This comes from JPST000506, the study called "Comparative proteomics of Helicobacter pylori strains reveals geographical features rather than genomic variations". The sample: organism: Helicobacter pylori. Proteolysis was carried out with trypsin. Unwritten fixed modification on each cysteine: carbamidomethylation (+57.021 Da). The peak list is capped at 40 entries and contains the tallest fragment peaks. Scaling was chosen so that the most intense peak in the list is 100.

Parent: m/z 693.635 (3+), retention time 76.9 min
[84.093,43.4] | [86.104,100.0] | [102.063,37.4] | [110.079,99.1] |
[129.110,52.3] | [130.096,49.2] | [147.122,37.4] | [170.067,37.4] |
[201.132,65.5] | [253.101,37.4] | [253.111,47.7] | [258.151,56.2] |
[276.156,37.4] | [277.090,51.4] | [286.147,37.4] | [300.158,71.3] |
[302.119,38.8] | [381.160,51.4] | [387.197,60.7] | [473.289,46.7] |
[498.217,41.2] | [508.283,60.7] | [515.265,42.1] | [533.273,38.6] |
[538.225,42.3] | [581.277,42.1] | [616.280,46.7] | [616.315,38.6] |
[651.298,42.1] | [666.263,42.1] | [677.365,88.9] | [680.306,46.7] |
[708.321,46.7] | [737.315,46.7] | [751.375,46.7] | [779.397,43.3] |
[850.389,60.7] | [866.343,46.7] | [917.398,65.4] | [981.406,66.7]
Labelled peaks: {"276.156": "y2", "981.406": "y7", "300.158": "b3", "651.298": "b6", "708.321": "b7", "850.389": "b9", "917.398": "y7-CH4SO"}
Rank 1: IGEVHDGAATM[Oxidation]DWM[Oxidation]EQEK (prob. 90%)
Formula: C86H131N23O33S2; Theoretical neutral mass: 2077.8721 Da; Intensity explained: 19%; Bonds covered: 6 of 17; From protein: Elongation factor G (fusA, P56002); Residues whose order the peaks leave open: I1-E3, V4-D6, T10-M11, D12-Q16, E17-K18